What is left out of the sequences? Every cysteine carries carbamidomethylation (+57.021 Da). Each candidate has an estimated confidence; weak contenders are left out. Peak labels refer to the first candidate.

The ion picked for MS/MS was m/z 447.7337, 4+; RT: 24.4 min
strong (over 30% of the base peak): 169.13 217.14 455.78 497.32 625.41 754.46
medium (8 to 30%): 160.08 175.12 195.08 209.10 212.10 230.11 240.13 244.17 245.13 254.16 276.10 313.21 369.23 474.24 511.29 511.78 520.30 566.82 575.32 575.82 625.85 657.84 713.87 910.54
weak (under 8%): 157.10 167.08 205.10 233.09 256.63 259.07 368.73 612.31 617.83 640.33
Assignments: 244.17 = y2 +PK | 497.32 = y4 +PR | 625.41 = y5 +K | 313.21 = y5(2+) | 754.46 = y6 +E | 910.54 = y8 +GV | 455.78 = y8(2+) | 520.30 = y9(2+) +E | 657.84 = y11(2+) +M(+15.99)Q | 245.13 = b2 +IM | 474.24 = b4 +TQ | 368.73 = y6-H2O(2+) | 511.29 = y9-H2O(2+) | 511.78 = y9-NH3(2+) | 575.32 = y10-H2O(2+) | 575.82 = y10-NH3(2+) | 625.85 = y11-CH4SO(2+) | 217.14 = a2 | 157.10 = int(GV) | 205.10 = int(MT-CO) | 212.10 = int(TQ-H2O) | 230.11 = int(TQ) | 233.09 = int(MT) | 254.16 = int(PR) | 276.10 = int(QM(+15.99))
Best candidate: IMTQM(+15.99)QEGVEKPRPK [0.99]
Intensity explained: 71%; Backbone bonds with an ion: 8 of 14; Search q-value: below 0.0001; Taxon: Cupriavidus metallidurans; Neutral mass: 1786.906 Da; Order taken from the database: I1-M2, T3-Q4, M5-Q6, G8-V9, P12-R13, P14-K15

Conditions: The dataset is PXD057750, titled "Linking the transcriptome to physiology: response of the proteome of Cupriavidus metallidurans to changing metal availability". Sample organism: Cupriavidus metallidurans CH34. The sample: medium: Tris-buffered mineral salt medium with sodium gluconate. Protease used: trypsin. The fragmentation method was HCD, and the measurements were made on Orbitrap Exploris 480.